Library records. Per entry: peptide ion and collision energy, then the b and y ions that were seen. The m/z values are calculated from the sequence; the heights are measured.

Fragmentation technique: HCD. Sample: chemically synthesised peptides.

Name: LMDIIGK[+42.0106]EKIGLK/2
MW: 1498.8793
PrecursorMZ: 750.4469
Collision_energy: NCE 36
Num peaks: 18
147.113 13 y1
245.132 21 b2
260.197 3 y2
317.218 13 y3
360.159 100 b3
430.302 11 y4
457.787 4 y8^2+
473.243 8 b4
514.329 8 y9^2+
558.397 11 y5
628.385 3 y11^2+
687.440 12 y6
857.545 4 y7
914.567 69 y8
1027.651 34 y9
1140.735 7 y10
1183.676 2 b10
1255.762 13 y11

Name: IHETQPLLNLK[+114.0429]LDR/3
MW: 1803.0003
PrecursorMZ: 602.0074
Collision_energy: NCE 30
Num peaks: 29
175.119 19 y1
251.150 21 b2
290.146 11 y2
305.153 13 b5^2+
323.188 4 y4^2+
353.680 32 b6^2+
379.730 12 y5^2+
380.193 9 b3
403.230 24 y3
410.222 10 b7^2+
436.751 6 y6^2+
466.764 4 b8^2+
481.241 5 b4
493.293 6 y7^2+
523.785 3 b9^2+
598.362 15 y9^2+
609.299 100 b5
645.368 44 y4
662.391 2 y10^2+
706.352 9 b6
758.452 26 y5
777.436 3 y12^2+
819.436 33 b7
872.495 70 y6
932.520 6 b8
985.579 43 y7
1046.563 8 b9
1098.663 4 y8
1195.716 9 y9

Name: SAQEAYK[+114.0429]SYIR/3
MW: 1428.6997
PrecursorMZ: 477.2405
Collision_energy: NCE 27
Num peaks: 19
159.076 29 b2
175.119 15 y1
287.135 5 b3
288.203 13 y2
390.722 20 y5^2+
416.178 5 b4
451.266 23 y3
472.253 25 y6^2+
487.215 9 b5
507.772 8 y7^2+
538.298 100 y4
572.293 6 y8^2+
636.323 7 y9^2+
650.278 7 b6
671.841 3 y10^2+
780.436 24 y5
943.500 12 y6
1014.537 14 y7
1143.579 6 y8

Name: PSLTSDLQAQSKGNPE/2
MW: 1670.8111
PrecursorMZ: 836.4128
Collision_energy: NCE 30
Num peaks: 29
148.060 2 y1
185.092 20 b2
245.113 100 y2
298.176 13 b3
359.156 3 y3
399.224 10 b4
416.178 1 y4
544.273 7 y5
601.283 17 b6
631.305 17 y6
657.338 2 b13^2+
714.367 22 b7
744.370 3 y14^2+
759.363 8 y7
762.886 3 b15^2+
830.400 18 y8
842.425 7 b8
913.463 5 b9
958.459 9 y9
1041.521 5 b10
1071.543 8 y10
1128.553 2 b11
1186.570 6 y11
1273.602 10 y12
1313.670 3 b13
1374.650 9 y13
1427.713 19 b14
1487.734 2 y14
1574.766 2 y15

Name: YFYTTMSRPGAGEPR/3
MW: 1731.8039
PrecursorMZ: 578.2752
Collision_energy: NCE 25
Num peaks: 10
272.172 11 y2
311.139 20 b2
463.744 4 y9^2+
474.202 2 b3
529.273 8 y5
579.788 19 y11^2+
630.312 39 y12^2+
683.347 3 y7
711.843 100 y13^2+
785.378 14 y14^2+

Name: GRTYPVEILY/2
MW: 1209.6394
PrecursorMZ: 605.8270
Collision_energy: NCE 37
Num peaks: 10
182.081 11 y1
288.150 8 b5^2+
295.165 9 y2
337.685 2 b6^2+
402.206 3 b7^2+
478.241 6 b4
674.362 11 b6
803.405 100 b7
916.489 21 b8
1029.573 2 b9

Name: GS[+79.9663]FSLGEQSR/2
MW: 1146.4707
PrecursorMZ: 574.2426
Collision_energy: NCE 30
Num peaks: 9
175.119 3 y1
225.027 1 b2
262.151 5 y2
390.210 10 y3
519.252 12 y4
576.274 100 y5
689.358 41 y6
776.390 62 y7
923.458 2 y8

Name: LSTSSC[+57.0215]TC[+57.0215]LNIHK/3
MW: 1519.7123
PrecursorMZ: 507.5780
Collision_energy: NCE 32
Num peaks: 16
147.113 100 y1
201.123 64 b2
284.172 67 y2
397.256 17 y3
511.299 64 y4
523.250 16 y8^2+
566.766 42 y9^2+
610.282 47 y10^2+
624.383 43 y5
660.805 20 y11^2+
704.321 67 y12^2+
784.413 51 y6
885.461 57 y7
1045.492 29 y8
1132.524 27 y9
1219.556 31 y10

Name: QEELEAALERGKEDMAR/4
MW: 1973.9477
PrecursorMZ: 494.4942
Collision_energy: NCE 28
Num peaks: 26
175.119 5 y1
246.156 5 y2
258.108 5 b2
321.499 2 y8^3+
377.197 16 y3
387.151 3 b3
402.208 19 y10^3+
425.887 27 y11^3+
449.566 70 y12^3+
481.745 13 y8^2+
492.223 12 y4
492.581 27 y13^3+
500.235 4 b4
530.275 29 y14^3+
546.267 43 y9^2+
573.289 10 y15^3+
602.809 84 y10^2+
613.804 1 b11^2+
616.304 1 y16^3+
621.266 11 y5
629.278 4 b5
638.327 93 y11^2+
673.846 100 y12^2+
700.315 3 b6
738.367 43 y13^2+
794.909 5 y14^2+